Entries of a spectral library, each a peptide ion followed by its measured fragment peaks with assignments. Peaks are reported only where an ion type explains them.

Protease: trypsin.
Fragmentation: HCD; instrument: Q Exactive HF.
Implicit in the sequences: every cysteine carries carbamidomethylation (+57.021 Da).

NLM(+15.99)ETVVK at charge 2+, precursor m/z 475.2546
129.102 [168] y1-H2O
130.086 [66] y1-NH3
147.113 [273] y1
200.139 [999] a2
211.107 [34] b2-NH3
215.140 [107] y4-NH3^2+
228.135 [136] b2
246.182 [147] y2
277.084 [29] internal M(+15.99)E
311.171 [26] b3-CH4SO
345.252 [46] y3
375.170 [48] b3
386.232 [38] y7-CH4SO^2+
418.235 [117] y7^2+
446.296 [108] y4
557.329 [54] y5-H2O
575.340 [328] y5
658.376 [354] y6-CH4SO
704.373 [37] y6-H2O
722.375 [693] y6
Est. probability: 0.99